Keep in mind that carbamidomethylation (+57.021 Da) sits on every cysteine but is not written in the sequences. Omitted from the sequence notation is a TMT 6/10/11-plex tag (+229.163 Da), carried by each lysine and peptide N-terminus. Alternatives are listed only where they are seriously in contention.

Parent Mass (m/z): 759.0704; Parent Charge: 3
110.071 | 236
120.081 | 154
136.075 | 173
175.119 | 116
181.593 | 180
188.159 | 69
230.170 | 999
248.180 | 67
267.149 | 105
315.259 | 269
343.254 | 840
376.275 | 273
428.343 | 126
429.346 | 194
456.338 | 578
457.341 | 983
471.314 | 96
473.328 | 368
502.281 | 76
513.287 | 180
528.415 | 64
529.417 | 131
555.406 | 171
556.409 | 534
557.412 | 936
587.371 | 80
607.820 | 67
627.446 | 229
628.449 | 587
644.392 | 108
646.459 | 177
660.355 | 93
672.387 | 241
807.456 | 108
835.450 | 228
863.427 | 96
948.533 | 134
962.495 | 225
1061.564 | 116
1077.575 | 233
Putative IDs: {"GGTGLGYLEHVVVMEEISR": 0.99}
Modified residues: only the fixed ones
Calculated mass: 2274.1881 Da
Error: +0.6 ppm
Measured neutral mass: 2274.189 Da
Specificity: one end was not made by the enzyme
Interpreted peaks: 110.071: immonium H, 136.075: immonium Y, 175.119: y1, 230.170: cleaved tag, 502.281: b4, 607.820: b10++, 644.392: a6, 672.387: b6, 807.456: a7, 835.450: b7, 863.427: y7, 948.533: b8, 962.495: y8, 1061.564: y9, 1077.575: b9

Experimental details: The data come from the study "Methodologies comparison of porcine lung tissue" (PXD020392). Biological source: Sus scrofa domesticus. Recorded for this sample: material: lung tissue; tmt mix: control and hydrogen sulfide inhalation lung samples; fraction: fraction 4. Enzymatic digestion was performed using trypsin. Fragmentation by HCD; spectra measured on Orbitrap Fusion Lumos.